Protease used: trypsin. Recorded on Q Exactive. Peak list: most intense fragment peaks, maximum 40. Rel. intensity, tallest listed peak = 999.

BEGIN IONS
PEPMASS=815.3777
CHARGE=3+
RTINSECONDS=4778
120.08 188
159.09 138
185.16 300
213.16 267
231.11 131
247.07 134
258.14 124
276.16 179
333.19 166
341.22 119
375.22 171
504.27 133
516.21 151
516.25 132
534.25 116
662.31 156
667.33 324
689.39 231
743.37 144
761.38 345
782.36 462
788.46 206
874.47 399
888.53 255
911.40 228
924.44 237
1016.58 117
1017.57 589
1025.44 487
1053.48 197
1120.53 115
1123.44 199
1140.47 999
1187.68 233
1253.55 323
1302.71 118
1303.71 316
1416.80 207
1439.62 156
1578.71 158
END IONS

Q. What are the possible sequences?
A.
  IVQSFDALMDALDNEDYEVEK [near certain, 99%]

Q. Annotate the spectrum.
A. 276.16 y2; 375.22 y3; 504.27 y4; 667.33 y5; 782.36 y6; 911.40 y7; 1025.44 y8; 1140.47 y9; 1253.55 y10; 1439.62 y12; 213.16 b2; 341.22 b3; 761.38 b7; 874.47 b8; 1120.53 b10; 258.14 y2-H2O; 1123.44 y9-NH3; 743.37 b7-H2O; 185.16 a2; 247.07 MD internal; 120.08 immonium F
Probably co-isolated: LVLDGIEVVGSLVGTR (2+, m/z 813.98): 333.19 y3; 689.39 y7; 788.46 y8; 1016.58 y10